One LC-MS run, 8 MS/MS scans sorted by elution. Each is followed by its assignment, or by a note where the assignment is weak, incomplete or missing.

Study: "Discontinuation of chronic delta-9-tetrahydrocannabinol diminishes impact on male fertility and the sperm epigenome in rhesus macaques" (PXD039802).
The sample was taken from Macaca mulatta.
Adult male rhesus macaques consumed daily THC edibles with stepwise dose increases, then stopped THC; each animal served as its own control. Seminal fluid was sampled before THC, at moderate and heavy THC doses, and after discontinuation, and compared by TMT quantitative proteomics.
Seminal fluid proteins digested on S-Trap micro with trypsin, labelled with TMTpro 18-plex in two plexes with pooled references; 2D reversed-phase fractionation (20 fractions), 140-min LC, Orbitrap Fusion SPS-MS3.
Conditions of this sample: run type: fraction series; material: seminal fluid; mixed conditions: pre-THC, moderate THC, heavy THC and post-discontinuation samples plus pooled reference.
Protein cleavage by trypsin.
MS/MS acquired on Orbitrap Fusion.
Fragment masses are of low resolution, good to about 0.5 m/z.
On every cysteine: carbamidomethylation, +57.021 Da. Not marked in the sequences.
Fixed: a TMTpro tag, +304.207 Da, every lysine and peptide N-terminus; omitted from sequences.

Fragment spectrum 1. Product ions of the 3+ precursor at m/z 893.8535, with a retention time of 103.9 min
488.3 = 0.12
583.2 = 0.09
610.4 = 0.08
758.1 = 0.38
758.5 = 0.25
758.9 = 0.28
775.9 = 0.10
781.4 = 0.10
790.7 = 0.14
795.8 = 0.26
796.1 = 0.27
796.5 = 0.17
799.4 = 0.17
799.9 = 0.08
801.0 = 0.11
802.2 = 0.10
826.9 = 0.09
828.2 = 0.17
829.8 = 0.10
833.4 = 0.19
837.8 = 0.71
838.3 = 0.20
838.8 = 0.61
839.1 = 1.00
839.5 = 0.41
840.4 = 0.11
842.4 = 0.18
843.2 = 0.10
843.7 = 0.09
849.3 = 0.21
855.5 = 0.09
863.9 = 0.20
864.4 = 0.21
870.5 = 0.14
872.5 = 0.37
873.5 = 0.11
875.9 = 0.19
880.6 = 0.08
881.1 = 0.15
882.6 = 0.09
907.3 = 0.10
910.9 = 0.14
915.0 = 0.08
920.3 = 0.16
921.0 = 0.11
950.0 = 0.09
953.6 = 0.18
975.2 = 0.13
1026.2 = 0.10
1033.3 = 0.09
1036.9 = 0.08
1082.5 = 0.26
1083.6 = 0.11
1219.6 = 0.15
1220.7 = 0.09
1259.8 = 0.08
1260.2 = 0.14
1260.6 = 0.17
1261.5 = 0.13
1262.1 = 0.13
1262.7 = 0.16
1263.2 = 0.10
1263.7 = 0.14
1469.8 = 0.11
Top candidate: LVLNQPLQSYHELKLEF 45%
Labelled peaks: 610.4 y7++, 758.1 b14+++, 799.4 y10++ or b11++, 839.1 b16+++, 863.9 b12++, 872.5 b5, 873.5 b5 M+1, 921.0 b13++, 953.6 y5, 1082.5 y6 or b7, 1219.6 y7, 1220.7 y7 M+1, 1469.8 y9

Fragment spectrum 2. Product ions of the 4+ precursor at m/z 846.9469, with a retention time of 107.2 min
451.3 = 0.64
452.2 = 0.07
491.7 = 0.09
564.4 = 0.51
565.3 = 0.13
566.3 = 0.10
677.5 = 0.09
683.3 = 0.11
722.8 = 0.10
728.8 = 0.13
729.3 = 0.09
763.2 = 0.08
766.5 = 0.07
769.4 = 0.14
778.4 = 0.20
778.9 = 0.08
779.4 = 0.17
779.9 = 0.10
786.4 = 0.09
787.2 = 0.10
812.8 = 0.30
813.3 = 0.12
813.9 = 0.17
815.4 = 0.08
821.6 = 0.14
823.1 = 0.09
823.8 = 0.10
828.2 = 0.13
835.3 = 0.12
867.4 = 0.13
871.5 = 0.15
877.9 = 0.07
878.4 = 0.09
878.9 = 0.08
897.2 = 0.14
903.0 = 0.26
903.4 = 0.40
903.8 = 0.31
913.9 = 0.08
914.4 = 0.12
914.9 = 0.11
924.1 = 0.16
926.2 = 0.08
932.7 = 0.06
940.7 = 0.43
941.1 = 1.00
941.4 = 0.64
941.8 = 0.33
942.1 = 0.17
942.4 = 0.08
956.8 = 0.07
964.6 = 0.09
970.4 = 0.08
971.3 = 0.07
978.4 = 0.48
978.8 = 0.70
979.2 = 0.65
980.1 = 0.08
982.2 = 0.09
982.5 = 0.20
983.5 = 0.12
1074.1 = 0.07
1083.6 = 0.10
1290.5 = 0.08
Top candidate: EQNFCESQESVIALCTHLQQLIK with an M+1 precursor 98%
Calculated mass: 3382.7510 Da
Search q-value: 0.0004
Labelled peaks: 451.3 y1, 452.2 y1 M+1, 564.4 y2, 565.3 y2 M+1, 677.5 y3, 815.4 y11++, 871.5 y12++, 878.4 b12++, 903.8 y20+++, 913.9 b13++, 941.4 y21+++, 964.6 y14++, 970.4 b14++, 1290.5 b19++

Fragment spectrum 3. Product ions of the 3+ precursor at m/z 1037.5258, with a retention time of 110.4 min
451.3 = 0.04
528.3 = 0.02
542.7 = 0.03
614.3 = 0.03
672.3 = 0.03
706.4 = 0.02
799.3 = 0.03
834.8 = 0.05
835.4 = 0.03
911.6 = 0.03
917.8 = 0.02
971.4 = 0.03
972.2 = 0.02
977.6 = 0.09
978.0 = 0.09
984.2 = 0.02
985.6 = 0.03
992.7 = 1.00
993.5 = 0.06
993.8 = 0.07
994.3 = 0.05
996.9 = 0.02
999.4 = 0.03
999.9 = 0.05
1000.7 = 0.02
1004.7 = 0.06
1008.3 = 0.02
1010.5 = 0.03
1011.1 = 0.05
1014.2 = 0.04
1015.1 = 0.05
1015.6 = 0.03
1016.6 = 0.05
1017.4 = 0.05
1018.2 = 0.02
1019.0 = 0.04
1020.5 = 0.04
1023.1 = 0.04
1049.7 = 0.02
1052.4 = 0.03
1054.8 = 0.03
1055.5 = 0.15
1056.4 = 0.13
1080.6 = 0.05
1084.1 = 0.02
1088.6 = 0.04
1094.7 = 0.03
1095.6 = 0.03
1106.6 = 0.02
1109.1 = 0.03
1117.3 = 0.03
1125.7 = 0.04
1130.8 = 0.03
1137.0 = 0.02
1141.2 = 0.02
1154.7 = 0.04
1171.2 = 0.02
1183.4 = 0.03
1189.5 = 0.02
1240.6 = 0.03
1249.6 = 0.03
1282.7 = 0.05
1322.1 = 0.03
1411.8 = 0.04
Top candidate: GFYPSDIVVEWASN[Deamidated]GQPENTYK 80%
Labelled peaks: 451.3 y1, 614.3 y2, 672.3 b3, 971.4 b6, 1014.2 y15++, 1055.5 y6, 1056.4 y6 M+1, 1240.6 y8, 1282.7 b9, 1411.8 b10

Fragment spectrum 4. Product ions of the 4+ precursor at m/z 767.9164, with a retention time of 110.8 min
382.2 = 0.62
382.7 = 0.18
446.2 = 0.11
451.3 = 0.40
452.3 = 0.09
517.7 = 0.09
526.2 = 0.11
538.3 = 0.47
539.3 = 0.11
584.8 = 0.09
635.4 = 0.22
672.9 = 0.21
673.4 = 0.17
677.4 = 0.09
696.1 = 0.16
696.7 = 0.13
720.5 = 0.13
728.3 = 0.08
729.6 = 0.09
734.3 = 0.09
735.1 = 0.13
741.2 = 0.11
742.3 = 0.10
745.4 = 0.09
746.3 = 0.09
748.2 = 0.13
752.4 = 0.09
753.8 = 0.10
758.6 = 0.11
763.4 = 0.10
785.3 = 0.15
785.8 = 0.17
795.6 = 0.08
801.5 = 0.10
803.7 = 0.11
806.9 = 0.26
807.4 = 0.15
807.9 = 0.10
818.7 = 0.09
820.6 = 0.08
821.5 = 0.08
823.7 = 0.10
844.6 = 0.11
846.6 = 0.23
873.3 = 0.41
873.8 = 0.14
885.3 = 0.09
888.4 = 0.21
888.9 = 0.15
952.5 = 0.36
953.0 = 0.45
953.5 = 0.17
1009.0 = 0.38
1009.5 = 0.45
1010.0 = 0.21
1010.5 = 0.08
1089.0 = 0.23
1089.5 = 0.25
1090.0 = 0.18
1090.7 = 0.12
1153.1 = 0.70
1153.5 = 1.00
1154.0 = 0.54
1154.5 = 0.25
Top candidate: YILYLVEREEYQLCQPQSK with an M+1 precursor 98%
Calculated mass: 3066.6345 Da
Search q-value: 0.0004
Labelled peaks: 382.2 y4++, 451.3 y1, 452.3 y1 M+1, 538.3 y2, 539.3 y2 M+1, 745.4 y4-H2O, 763.4 y4, 806.9 b10++, 888.4 b11++, 953.0 b12++, 1009.5 b13++, 1089.0 b14++, 1153.5 b15++

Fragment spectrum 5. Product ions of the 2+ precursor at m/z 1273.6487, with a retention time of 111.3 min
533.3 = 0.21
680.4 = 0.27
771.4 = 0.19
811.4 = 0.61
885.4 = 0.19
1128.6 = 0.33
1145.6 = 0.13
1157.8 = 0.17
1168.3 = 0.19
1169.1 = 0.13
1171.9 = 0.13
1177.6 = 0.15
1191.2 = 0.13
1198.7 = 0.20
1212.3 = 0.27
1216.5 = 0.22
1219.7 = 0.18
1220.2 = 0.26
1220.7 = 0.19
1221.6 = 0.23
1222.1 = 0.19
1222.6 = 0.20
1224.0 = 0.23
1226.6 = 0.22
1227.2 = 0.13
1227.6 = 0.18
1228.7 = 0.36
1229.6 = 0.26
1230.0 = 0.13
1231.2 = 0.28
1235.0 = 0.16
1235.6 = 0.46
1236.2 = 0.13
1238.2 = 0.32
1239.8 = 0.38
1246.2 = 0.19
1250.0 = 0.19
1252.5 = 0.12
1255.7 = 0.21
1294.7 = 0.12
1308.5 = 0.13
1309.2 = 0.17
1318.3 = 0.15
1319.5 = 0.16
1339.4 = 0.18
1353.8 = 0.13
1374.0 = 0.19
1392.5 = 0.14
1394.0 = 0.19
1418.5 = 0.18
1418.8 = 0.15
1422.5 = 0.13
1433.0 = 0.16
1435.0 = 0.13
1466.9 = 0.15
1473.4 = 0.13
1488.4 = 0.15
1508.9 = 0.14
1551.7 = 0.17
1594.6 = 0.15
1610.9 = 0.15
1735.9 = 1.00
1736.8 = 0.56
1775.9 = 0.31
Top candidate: LDFMPSPQVVGWNPCLEPR 99%
Calculated mass: 2545.2782 Da
Precursor error: +1.8 ppm
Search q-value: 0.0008
Cleavage: one end was not made by the enzyme
Labelled peaks: 533.3 b2, 680.4 b3, 771.4 y6, 811.4 b4, 885.4 y7, 1128.6 y9, 1220.7 b8, 1227.6 y10, 1418.8 b10, 1551.7 y13, 1735.9 y15, 1736.8 y15 M+1, 1775.9 b13

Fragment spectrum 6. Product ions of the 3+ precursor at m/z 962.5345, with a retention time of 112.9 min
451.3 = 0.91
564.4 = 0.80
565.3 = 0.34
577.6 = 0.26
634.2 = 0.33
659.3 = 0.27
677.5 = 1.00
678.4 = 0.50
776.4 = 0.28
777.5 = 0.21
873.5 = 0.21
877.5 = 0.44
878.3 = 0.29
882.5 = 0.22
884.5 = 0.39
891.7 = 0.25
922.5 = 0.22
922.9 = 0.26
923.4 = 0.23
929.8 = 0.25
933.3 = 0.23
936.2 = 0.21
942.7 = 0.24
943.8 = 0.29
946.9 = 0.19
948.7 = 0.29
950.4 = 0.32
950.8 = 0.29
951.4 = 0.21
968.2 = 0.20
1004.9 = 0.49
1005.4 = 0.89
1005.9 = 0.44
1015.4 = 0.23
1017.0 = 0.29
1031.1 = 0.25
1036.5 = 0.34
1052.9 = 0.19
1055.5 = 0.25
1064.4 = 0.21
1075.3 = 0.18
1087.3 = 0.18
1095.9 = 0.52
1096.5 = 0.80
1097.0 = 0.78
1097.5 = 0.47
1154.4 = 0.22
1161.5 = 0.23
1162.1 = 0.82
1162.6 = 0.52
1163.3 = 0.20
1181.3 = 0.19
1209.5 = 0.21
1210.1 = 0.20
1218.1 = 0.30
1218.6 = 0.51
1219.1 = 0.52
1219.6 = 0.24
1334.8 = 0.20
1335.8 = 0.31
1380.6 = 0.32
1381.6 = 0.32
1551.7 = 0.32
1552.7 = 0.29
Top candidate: M[Oxidation]SVQSDDALLGNPVNFTVILK 99%
Calculated mass: 2884.5865 Da
Precursor error: -1.7 ppm
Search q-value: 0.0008
Cleavage: one end was not made by the enzyme
Labelled peaks: 451.3 y1, 564.4 y2, 565.3 y2 M+1, 677.5 y3, 678.4 y3 M+1, 776.4 b12++ or y4, 877.5 y5, 878.3 y5 M+1, 922.5 b15-H2O++, 950.4 b6-H2O, 1005.4 b16++, 1017.0 y16++, 1055.5 b17++, 1154.4 b8, 1162.1 b19++, 1218.6 b20++, 1334.8 y9, 1380.6 b10, 1381.6 b10 M+1, 1551.7 b12, 1552.7 b12 M+1

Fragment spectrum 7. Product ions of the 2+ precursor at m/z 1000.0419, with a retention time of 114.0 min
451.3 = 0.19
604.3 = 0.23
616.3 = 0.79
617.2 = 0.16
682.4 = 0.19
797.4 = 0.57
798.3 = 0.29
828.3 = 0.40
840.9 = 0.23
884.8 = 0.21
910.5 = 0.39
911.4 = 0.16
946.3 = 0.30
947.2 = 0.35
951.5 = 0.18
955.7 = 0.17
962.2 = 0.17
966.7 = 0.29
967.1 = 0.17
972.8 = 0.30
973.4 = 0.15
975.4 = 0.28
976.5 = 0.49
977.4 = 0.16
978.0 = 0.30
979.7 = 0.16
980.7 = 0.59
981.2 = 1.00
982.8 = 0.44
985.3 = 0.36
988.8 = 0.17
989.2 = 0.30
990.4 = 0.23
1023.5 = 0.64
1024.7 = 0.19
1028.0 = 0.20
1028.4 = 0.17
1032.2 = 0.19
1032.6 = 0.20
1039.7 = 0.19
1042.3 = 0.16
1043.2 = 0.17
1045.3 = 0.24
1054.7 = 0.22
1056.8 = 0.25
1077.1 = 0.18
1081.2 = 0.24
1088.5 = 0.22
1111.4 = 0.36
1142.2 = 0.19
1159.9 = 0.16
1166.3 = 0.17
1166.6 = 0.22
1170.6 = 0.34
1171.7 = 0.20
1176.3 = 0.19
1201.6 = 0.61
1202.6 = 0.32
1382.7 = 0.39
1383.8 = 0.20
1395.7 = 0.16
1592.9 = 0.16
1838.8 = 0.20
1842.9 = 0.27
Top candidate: TYIDLIFPDCLAPR with an M+1 precursor 99%
Calculated mass: 1997.0617 Da
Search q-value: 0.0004
Labelled peaks: 616.3 y5, 617.2 y5 M+1, 682.4 b3, 797.4 b4, 798.3 b4 M+1, 828.3 y7, 910.5 b5, 911.4 b5 M+1, 975.4 y8, 990.4 precursor-H2O++, 1023.5 b6, 1024.7 b6 M+1, 1088.5 y9, 1170.6 b7, 1171.7 b7 M+1, 1201.6 y10, 1202.6 y10 M+1, 1382.7 b9, 1383.8 b9 M+1, 1592.9 y13

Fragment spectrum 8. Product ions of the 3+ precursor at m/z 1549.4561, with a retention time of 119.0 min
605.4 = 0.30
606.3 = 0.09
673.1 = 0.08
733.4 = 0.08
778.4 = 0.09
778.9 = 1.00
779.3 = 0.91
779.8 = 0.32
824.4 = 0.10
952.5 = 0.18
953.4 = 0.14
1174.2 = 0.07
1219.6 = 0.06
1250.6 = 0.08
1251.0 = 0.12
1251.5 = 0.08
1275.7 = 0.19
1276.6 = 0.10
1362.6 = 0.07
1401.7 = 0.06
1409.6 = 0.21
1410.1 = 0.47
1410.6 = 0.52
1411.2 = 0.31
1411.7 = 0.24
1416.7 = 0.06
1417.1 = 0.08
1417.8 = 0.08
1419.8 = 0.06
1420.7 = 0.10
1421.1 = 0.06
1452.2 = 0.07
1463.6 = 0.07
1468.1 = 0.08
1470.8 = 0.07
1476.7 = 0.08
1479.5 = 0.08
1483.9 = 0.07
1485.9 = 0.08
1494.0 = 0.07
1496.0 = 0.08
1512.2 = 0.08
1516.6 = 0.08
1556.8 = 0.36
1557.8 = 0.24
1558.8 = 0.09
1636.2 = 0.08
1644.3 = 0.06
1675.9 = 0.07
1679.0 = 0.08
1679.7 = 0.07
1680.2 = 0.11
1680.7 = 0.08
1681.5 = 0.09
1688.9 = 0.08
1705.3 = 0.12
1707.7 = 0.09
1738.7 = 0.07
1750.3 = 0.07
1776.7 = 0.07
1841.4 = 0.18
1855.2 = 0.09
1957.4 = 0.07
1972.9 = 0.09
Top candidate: SPVSGILFNDEMDDFSSPSITNQFGVPPSPANFIQPGK with an M+1 precursor 85%
Calculated mass: 4644.3343 Da
Labelled peaks: 605.4 y3, 606.3 y3 M+1, 733.4 y4, 778.9 y12++, 1219.6 b9, 1251.0 y21++, 1275.7 y9, 1276.6 y9 M+1, 1362.6 y10, 1463.6 b11, 1496.0 b25++, 1556.8 y12, 1557.8 y12 M+1, 1705.3 y29-NH3++ or y29-H2O++